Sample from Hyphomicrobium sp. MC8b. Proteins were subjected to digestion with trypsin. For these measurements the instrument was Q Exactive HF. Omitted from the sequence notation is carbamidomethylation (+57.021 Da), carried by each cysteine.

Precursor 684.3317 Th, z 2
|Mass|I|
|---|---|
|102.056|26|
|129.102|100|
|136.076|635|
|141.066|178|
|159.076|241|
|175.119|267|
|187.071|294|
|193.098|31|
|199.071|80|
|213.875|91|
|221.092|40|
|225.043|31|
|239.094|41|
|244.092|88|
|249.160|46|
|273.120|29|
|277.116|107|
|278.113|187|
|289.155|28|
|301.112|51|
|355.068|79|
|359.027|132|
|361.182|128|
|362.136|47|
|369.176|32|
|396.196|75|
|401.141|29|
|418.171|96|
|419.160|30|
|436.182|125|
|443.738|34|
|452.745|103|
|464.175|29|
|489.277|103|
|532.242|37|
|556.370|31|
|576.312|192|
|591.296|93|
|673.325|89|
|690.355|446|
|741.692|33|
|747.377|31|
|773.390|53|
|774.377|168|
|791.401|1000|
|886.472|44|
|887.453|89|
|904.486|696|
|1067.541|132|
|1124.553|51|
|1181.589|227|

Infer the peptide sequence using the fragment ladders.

The neutral mass of the precursor (m/z 684.3317, 2+) is 1366.649 Da.

Here is the y series, read from the C-terminus and starting from water plus a proton (19.018):
y1 175.119: +156.101 = R
y? 361.182: +186.063 = possibly W, or A + D, or E + G (order not shown)
y? 489.277: +128.095 = K
y? 576.312: +87.035 = S
y? 690.355: +114.043 = N
y? 791.401: +101.046 = T
y? 904.486: +113.085 = L/I
y? 1067.541: +163.055 = Y
y? 1124.553: +57.012 = G
y? 1181.589: +57.036 = G
From the last y ion up to MH+: 186.07 = possibly W, or A + D, or E + G (order not shown)

b series, N-terminal end first, starting from the mass of a proton (1.007):
b? 187.071: +186.064 = possibly W, or A + D, or E + G (order not shown)
b? 244.092: +57.021 = G
b? 301.112: +57.020 = G
b? 464.175: +163.063 = Y

Combined: [186.064]GGYLTNSK[186.063]R. These steps give only the mass of each gap. Each L may be isoleucine.

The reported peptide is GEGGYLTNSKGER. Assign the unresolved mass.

- GE: calculated 186.064, observed 186.064
- GE: calculated 186.064, observed 186.063
Whole peptide: calculated 1366.648 Da, measured 1366.649.

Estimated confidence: 0.99
Annotated peaks: 102.056 (Imm-E); 136.076 (Imm-Y); 159.076 (a2); 175.119 (y1); 187.071 (b2); 193.098 (int(GY-CO)); 221.092 (int(GY)); 244.092 (b3); 273.120 (a4); 278.113 (int(GGY)); 301.112 (b4); 361.182 (y3); 396.196 (y7++); 436.182 (a5); 443.738 (y8-H2O++); 452.745 (y8++); 464.175 (b5); 489.277 (y4); 576.312 (y5); 591.296 (y11++); 673.325 (y6-NH3); 690.355 (y6); 773.390 (y7-H2O); 774.377 (y7-NH3); 791.401 (y7); 886.472 (y8-H2O); 887.453 (y8-NH3); 904.486 (y8); 1067.541 (y9); 1124.553 (y10); 1181.589 (y11)